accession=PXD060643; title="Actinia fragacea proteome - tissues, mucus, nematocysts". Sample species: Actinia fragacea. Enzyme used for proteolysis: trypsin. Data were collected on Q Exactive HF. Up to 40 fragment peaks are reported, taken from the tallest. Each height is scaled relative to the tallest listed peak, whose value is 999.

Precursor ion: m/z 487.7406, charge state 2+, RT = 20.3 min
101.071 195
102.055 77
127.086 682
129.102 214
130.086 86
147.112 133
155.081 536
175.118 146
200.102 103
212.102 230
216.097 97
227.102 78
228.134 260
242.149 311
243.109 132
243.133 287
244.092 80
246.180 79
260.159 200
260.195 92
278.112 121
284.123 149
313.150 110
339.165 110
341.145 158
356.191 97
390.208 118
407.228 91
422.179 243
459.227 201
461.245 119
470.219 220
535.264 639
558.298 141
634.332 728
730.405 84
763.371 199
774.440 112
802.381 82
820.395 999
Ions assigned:
175.118	y1
422.179	y3
535.264	y4
634.332	y5
763.371	y6
820.395	y7
459.227	y8++
155.081	b2
212.102	b3
341.145	b4
802.381	y7-H2O
127.086	a2
313.150	a4
284.123	int(PGE)
102.055	immonium E
Rank 1: GPGEVLC[Carbamidomethyl]SR [99%]
Modifications: carbamidomethylation on C7
Elemental formula: C39H67N13O14S
Theoretical neutral mass: 973.4651 Da
Mass error: +1.6 ppm
Matched intensity: 59%
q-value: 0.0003